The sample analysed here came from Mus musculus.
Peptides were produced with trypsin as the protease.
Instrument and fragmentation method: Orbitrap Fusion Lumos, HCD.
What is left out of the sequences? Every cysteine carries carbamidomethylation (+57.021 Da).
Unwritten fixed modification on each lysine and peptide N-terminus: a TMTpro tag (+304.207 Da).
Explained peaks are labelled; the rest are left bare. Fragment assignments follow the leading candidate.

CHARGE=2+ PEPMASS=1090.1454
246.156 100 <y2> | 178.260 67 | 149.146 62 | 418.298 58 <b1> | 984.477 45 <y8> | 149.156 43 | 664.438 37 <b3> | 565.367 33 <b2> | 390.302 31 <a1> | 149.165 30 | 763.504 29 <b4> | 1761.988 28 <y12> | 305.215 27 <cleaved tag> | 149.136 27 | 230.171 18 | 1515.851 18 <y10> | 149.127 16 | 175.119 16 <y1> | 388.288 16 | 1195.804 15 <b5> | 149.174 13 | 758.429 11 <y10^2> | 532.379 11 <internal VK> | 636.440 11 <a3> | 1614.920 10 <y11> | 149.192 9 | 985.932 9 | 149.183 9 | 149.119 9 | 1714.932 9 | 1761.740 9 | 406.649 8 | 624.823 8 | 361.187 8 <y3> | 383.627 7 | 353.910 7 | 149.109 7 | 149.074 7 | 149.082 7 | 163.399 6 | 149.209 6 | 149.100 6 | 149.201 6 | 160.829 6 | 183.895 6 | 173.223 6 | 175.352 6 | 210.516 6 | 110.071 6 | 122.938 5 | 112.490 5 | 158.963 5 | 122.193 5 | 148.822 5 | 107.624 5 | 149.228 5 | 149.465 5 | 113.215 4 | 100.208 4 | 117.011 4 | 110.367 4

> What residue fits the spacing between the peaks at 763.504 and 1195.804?
Measured gap 432.300 versus residue mass 432.302: a match to lysine (K) with a TMTpro tag.

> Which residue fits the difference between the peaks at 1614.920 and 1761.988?
The gap amounts to 147.068; the matching residue is phenylalanine (F) at residue mass 147.068.

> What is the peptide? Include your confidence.
1. LFVVKPSLYYDAR - 0.99

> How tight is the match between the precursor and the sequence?
Error in ppm: +3.0 (calculated m/z 1090.1422).

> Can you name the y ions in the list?
y1, y2, y3, y8, y10, y11 and y12.